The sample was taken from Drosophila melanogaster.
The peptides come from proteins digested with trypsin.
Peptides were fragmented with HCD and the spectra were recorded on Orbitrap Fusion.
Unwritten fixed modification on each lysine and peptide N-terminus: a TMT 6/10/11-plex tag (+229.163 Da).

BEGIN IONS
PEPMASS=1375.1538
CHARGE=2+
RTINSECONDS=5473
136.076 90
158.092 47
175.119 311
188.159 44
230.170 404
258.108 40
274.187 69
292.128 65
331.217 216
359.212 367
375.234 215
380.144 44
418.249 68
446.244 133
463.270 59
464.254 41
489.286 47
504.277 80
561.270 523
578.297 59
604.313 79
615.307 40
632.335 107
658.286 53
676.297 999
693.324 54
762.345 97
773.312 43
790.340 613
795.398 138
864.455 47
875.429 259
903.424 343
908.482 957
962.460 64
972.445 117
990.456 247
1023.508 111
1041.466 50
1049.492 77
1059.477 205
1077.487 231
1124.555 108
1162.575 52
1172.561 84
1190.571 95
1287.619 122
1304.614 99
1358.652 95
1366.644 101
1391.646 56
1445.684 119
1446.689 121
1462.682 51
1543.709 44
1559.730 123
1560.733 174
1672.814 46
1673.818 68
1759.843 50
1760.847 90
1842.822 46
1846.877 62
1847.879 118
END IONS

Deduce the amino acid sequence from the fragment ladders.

Precursor neutral mass is 2748.293 Da (m/z 1375.1538, charge state 2+).

y series, reading in from the C-terminus, initial value water plus a proton (19.018):
y1 175.119: +156.101 = R
y2 274.187: +99.068 = V
y3 375.234: +101.047 = T
y4 504.277: +129.043 = E
y5 632.335: +128.058 = Q
y6 795.398: +163.063 = Y
y7 908.482: +113.084 = L/I
y8 1023.508: +115.026 = D
y9 1124.555: +101.047 = T
y10 1287.619: +163.064 = Y
y11 1358.652: +71.033 = A
y12 1445.684: +87.032 = S
y13 1559.730: +114.046 = N
y14 1672.814: +113.084 = L/I
y15 1759.843: +87.029 = S
y16 1846.877: +87.034 = S
Gap between the last y ion and the whole peptide (MH+): 902.42 = a gap (residues unknown)

b ladder, starting at 1.007 for a proton, read from the N-terminus:
b1 359.212: +358.205 = E with the terminal +229.16
b2 446.244: +87.032 = S
b3 561.270: +115.026 = D
b4 676.297: +115.027 = D
b5 790.340: +114.043 = N
b6 903.424: +113.084 = L/I
b7 990.456: +87.032 = S
b8 1077.487: +87.031 = S
b9 1190.571: +113.084 = L/I
b10 1304.614: +114.043 = N
b11 1391.646: +87.032 = S
b12 1462.682: +71.036 = A

Assigned peptide ESDDNLSSINSAYTDLYQETVR, theoretical mass 2748.293 Da. The steps do not tell L from I, so the letters chosen there are not shown by the ladders.

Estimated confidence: 0.99
Peak annotations:
b4	676.297
y7	908.482
b5	790.340
b3	561.270
cleaved tag	230.170
b1	359.212
b6	903.424
y1	175.119
a6	875.429
b7	990.456
b8	1077.487
a1	331.217
y3	375.234
b8-H2O	1059.477
y13 isotope	1560.733
y6	795.398
b2	446.244
y13	1559.730
y10	1287.619
y12 isotope	1446.689
y12	1445.684
y16 isotope	1847.879
b7-H2O	972.445
y8	1023.508
y9	1124.555
y5	632.335
precursor-NH3++	1366.644
b10	1304.614
a5	762.345
y11	1358.652
b9	1190.571
y15 isotope	1760.847
Y immonium	136.076
b9-H2O	1172.561
y4	504.277
a8	1049.492
y2	274.187
a2	418.249
y14 isotope	1673.818
internal YQ	292.128
a7	962.460
y16	1846.877
b11	1391.646
b4-H2O	658.286
a9	1162.575
b12	1462.682
y15	1759.843
y1-NH3	158.092
y14	1672.814
internal YTD	380.144
b5-NH3	773.312
internal QE	258.108
y5-NH3	615.307